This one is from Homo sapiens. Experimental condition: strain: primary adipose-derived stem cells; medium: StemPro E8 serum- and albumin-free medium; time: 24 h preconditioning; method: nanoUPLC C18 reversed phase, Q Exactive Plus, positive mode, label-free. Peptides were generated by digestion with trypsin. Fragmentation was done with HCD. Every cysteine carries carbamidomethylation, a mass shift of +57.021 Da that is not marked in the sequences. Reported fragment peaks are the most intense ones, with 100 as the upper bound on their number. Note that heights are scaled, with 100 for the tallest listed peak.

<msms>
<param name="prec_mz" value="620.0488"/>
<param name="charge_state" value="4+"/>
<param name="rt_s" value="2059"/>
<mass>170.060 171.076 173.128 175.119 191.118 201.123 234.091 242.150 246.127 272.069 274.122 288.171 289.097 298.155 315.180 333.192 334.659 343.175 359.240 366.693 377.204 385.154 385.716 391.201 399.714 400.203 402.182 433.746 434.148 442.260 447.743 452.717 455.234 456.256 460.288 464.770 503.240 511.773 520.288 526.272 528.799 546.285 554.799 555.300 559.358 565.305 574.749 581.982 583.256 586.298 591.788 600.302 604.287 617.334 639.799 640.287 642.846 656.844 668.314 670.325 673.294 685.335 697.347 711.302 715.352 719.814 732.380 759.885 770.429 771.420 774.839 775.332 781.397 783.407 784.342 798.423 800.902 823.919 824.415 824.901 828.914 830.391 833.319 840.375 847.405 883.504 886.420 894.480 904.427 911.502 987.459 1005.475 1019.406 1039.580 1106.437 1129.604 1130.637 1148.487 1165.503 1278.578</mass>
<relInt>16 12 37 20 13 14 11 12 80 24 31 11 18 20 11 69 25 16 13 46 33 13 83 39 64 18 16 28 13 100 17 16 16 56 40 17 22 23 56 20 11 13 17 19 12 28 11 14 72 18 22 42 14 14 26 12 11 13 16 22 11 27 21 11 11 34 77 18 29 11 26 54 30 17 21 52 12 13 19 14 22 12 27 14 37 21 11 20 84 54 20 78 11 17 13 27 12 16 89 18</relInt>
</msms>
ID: KDNRGNLLQCICTGN[Deamidated]GRGEWK
Probability correct: 99%
PTMs: deamidation on N15 | Formula: C101H165N35O34S2 | Theoretical neutral mass: 2476.1700 Da | Error: -1.6 ppm | Bonds covered: 11 of 20
Fragment assignments: 1165.503 y(10), 904.427 y(8), 246.127 internal CI-28, 1005.475 y(9), 732.380 y(6), 583.256 y(10)^2, 333.192 y(2), 399.714 b(7)^2, 456.256 b(8)^2, 520.288 b(9)^2, 911.502 b(8), 775.332 y(13)-17^2, 798.423 b(7), 366.693 y(6)^2, 600.302 b(10)^2, 391.201 b(7)-17^2, 847.405 y(7), 719.814 y(12)^2, 274.122 internal CI, 781.397 b(7)-17, 770.429 a(7), 685.335 b(6), 774.839 y(13)-18^2, 639.799 y(11)^2, 334.659 b(6)-17^2, 511.773 b(9)-17^2, 591.788 b(10)-17^2, 503.240 y(9)^2, 894.480 b(8)-17, 987.459 y(9)-18, 289.097 internal QC, 447.743 b(8)-17^2, 452.717 y(8)^2, 1148.487 y(10)-17, 402.182 internal LQC, 668.314 b(6)-17, 343.175 b(6)^2, 656.844 b(11)^2, 242.150 internal LQ, 171.076 b(3)-17^2, 574.749 y(10)-17^2, 886.420 y(8)-18, 715.352 y(6)-17, 711.302 y(12)-17^2, 315.180 y(2)-18